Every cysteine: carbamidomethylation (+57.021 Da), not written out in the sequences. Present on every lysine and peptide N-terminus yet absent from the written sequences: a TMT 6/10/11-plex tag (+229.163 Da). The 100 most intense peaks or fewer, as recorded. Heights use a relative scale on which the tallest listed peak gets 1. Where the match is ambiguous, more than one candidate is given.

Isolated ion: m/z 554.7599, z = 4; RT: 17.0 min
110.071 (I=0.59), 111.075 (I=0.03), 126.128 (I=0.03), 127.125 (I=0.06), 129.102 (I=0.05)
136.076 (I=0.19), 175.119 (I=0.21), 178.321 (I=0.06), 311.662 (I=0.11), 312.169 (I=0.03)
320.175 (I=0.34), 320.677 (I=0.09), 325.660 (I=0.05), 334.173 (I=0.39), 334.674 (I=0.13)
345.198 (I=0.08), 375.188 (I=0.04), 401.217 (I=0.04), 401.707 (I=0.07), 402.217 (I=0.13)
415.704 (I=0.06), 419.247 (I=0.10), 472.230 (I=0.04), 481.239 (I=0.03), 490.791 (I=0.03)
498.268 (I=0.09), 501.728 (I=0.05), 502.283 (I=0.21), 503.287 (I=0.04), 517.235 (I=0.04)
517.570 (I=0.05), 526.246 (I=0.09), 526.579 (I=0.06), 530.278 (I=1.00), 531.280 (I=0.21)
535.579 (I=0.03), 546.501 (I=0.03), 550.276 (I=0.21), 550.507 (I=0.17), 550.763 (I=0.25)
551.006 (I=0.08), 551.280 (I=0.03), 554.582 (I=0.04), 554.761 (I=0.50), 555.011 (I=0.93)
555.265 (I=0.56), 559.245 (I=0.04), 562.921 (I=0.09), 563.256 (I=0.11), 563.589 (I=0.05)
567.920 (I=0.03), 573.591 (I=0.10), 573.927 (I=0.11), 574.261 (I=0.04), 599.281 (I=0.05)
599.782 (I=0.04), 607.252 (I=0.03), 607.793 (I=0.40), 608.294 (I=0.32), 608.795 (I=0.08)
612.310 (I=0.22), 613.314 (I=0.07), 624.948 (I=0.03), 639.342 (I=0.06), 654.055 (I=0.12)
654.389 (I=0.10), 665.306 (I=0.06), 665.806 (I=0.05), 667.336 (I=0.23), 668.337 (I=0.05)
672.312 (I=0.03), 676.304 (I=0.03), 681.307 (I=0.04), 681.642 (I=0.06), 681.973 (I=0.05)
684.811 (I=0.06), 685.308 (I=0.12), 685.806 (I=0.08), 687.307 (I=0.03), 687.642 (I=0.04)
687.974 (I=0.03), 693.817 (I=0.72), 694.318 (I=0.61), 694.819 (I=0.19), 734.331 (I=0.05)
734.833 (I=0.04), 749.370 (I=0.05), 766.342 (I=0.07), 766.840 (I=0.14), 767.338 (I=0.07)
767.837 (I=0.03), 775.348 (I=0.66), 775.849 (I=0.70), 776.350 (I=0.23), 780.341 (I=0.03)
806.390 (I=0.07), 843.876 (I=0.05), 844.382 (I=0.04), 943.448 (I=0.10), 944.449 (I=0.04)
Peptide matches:
1) DGQHYGDDRHGHGGPPER [very strong, 99%]
Mods: only the fixed ones | Formula: C89[13C]4H135N32[15N]O31 | Matched intensity: 86% | Cleavages seen: 15 of 17 | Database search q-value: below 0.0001 | Organism: Homo sapiens | Order not shown by the fragments: P16-E17
Annotation:
y1 +R 175.119
y3 +PE 401.217
y4 +P 498.268
y6 +GG 612.310
y7 +H 749.370
y7++ 375.188
y8 +G 806.390
y9 +H 943.448
y9++ 472.230
y10++ +R 550.276
y11++ +D 607.793
y12++ +D 665.306
y13++ +G 693.817
y14++ +Y 775.348
y14+++ 517.235
y15++ +H 843.876
y15+++ 562.921
b1 +D 345.198
b2 +G 402.217
b3 +Q 530.278
b4 +H 667.336
b4++ 334.173
b5++ +Y 415.704
b7++ +GD 501.728
b8++ +D 559.245
b11++ +RHG 734.331
b12+++ +H 535.579
b14+++ +GG 573.591
b17+++ +PPE 681.307
y4-NH3 481.239
y11-NH3++ 599.281
y13-H2O++ 684.811
y13-NH3++ 685.308
y14-H2O++ 766.342
y14-NH3++ 766.840
b4-NH3++ 325.660
a3 502.283
a4 639.342
precursor-NH3++++ 550.507
precursor++++ 554.761
immonium H 110.071
immonium Y 136.076
reporter 126.128
reporter 127.125
immonium H iso1 111.075
b4++ iso1 334.674
a3 iso1 503.287
y14+++ iso1 517.570
b3 iso1 531.280
precursor++++ iso1 555.011
precursor++++ iso2 555.265
y15+++ iso1 563.256
y15+++ iso2 563.589
b14+++ iso1 573.927
b14+++ iso2 574.261
y11-NH3++ iso1 599.782
y11++ iso1 608.294
y11++ iso2 608.795
y6 iso1 613.314
y12++ iso1 665.806
b4 iso1 668.337
b17+++ iso1 681.642
b17+++ iso2 681.973
y13-NH3++ iso1 685.806
y13++ iso1 694.318
y13++ iso2 694.819
b11++ iso1 734.833
y14-NH3++ iso1 767.338
y14-NH3++ iso2 767.837
y14++ iso1 775.849
y14++ iso2 776.350
y15++ iso1 844.382
y9 iso1 944.449

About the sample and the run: Sample from Homo sapiens. Experimental condition: material: cultured cells. The digestion used trypsin. The peptide ions were fragmented by HCD; the mass spectrometer was Orbitrap Fusion Lumos.